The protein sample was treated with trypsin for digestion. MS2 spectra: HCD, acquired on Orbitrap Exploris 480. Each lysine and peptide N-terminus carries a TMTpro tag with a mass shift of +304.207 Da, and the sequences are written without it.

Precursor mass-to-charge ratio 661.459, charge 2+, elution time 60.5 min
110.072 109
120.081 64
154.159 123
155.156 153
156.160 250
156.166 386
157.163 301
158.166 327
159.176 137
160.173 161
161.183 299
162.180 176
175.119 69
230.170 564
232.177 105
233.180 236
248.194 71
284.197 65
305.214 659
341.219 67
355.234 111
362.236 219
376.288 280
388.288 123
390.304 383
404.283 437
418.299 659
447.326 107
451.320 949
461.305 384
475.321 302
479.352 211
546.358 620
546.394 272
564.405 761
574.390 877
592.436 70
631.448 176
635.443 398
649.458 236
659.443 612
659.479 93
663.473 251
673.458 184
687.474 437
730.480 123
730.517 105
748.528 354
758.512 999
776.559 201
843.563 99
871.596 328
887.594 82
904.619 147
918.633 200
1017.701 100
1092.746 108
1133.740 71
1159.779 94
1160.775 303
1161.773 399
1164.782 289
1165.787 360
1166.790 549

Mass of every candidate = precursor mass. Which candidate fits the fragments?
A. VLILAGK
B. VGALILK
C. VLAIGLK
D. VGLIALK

D = VGLIALK.

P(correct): 99%
Identified fragments:
int. GLI: 284.197
cleaved tag: 305.214
int. GLIA: 355.234
a1: 376.288
b1: 404.283
y1: 451.320
b2: 461.305
a3: 546.394
y2: 564.405
b3: 574.390
y3: 635.443
a4: 659.479
b4: 687.474
y4-H2O: 730.517
y4: 748.528
b5: 758.512
b6: 871.596
y6: 918.633